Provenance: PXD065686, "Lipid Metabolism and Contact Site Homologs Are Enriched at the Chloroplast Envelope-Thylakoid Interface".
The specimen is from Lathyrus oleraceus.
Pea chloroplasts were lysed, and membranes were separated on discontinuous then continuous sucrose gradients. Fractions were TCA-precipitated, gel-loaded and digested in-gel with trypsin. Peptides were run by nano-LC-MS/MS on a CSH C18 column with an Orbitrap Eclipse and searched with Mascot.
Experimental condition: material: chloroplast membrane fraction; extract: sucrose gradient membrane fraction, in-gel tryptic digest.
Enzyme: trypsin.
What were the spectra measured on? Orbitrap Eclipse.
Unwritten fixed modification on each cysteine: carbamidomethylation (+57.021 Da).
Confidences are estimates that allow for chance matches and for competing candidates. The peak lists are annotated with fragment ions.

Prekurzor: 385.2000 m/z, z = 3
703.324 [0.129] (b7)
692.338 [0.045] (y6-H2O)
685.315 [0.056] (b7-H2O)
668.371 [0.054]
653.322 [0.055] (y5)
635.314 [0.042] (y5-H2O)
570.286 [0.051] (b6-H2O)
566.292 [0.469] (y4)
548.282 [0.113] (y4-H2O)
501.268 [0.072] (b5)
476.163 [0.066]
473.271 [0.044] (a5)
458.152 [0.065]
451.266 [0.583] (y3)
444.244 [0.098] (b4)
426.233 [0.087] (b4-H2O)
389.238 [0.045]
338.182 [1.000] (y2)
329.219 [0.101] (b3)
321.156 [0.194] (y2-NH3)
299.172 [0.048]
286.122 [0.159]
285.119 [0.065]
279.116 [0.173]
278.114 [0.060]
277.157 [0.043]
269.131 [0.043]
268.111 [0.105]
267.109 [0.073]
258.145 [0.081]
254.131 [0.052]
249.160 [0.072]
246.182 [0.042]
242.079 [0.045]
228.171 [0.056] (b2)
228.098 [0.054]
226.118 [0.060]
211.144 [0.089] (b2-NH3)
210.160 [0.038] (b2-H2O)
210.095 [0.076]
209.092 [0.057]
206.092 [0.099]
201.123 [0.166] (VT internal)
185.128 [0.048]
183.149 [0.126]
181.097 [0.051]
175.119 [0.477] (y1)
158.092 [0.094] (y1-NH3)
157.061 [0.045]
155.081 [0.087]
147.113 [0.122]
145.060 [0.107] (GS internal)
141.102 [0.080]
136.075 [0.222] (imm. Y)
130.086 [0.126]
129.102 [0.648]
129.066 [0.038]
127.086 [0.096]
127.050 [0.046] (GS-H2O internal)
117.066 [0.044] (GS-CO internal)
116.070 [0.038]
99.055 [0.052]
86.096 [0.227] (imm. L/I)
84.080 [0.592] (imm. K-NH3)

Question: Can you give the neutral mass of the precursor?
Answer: M = (m/z − 1.00728) × 3 = 1152.578 Da.

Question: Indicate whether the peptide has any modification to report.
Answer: Yes. To be listed: deamidation on N4.

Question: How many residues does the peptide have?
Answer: It contains 10 residues.

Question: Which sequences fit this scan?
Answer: KVTN(deam)GSDLYR, 98%